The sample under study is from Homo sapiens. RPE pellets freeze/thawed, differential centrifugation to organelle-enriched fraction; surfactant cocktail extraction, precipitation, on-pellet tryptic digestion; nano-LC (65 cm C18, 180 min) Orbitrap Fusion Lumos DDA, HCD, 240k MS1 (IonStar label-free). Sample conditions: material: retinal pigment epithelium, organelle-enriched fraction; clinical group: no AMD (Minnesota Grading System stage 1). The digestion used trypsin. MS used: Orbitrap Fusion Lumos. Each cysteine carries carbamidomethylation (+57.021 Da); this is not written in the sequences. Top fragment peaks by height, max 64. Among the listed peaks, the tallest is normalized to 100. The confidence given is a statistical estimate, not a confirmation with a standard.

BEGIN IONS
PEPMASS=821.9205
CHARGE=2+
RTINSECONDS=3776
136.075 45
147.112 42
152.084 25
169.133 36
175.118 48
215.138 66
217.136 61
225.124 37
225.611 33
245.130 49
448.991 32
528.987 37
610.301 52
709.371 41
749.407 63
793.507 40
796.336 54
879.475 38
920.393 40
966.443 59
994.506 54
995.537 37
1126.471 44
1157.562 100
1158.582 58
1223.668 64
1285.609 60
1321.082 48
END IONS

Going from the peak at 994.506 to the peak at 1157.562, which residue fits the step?
The residue mass of tyrosine (Y) is 163.063, which matches the gap of 163.056.

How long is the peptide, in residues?
Its length is 14 residues.

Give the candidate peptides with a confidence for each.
{"LMLQYDAVVNSPHR": 0.99}

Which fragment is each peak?
136.075  imm Y
175.118  y1
217.136  a2
245.130  b2
610.301  y5
709.371  y6
879.475  y8
994.506  y9
1157.562  y10

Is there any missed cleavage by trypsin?
None.

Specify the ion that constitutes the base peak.
The annotation at m/z 1157.562 is y10, which stands for the last 10 residues (YDAVVNSPHR), charge 1+.